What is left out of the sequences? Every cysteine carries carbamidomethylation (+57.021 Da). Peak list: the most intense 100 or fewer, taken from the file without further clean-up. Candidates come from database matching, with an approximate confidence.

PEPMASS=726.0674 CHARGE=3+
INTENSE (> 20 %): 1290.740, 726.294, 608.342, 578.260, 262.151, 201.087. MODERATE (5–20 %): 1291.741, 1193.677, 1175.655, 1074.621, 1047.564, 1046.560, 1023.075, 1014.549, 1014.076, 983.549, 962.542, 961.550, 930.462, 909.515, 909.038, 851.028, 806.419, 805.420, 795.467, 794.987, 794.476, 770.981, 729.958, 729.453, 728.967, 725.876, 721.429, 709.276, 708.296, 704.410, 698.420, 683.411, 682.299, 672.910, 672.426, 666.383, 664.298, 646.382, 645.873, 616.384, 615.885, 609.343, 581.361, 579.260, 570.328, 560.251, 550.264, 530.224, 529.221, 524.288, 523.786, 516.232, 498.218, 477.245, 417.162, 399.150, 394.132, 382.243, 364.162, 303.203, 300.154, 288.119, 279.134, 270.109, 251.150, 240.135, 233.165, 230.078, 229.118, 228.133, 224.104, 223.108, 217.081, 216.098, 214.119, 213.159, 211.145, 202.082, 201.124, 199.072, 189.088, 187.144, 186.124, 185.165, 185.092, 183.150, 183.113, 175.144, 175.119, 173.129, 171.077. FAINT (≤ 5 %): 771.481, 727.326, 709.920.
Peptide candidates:
1. ESAEVIEKPPIYVLPEHIL, probability 99%
Precursor mass error: -1.1 ppm
Explained intensity: 28%
Cleavages seen: 11 of 18
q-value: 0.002
Source protein: WAP domain-containing protein (M3Z1Q0)
Protein positions: 9-27
Measured neutral mass: 2175.180 Da
Stretches of unproven order: E1-S2, I6-E7, P10-I11, Y12-V13, P15-E16, H17-L19
Ion assignments: 608.34 is y5, 1290.74 is y11, 1291.74 is y11 M+1, 645.87 is y11^2, 199.07 is b2-H2O, 364.16 is internal PEH, 399.15 is b4-H2O, 721.43 is y6, 382.24 is y3, 270.11 is b3-H2O, 477.25 is internal LPEH, 498.22 is b5-H2O, 683.41 is internal PPIYVL, 288.12 is b3, 609.34 is y5 M+1, 189.09 is a2, 417.16 is b4, 217.08 is b2, 300.15 is internal AEV, 570.33 is internal PPIYV, 1193.68 is y10, 983.55 is y8, 1014.55 is b18-NH3^2, 1175.66 is y10-H2O, 516.23 is b5, 709.92 is y12^2

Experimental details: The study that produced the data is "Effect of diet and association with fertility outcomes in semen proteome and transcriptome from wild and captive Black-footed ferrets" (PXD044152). Origin (species): Mustela nigripes. Semen pellets lysed in RIPA buffer with protease/phosphatase inhibitors; S-Trap tryptic digestion; C18 nanoLC (60 min) on Orbitrap Exploris 480, data-dependent top-30 HCD acquisition; label-free quantification with MSFragger/IonQuant. Experimental condition: material: semen (pooled by diet group); method: C18 nanoLC 60 min, Orbitrap Exploris 480, data-dependent acquisition. Enzyme: trypsin.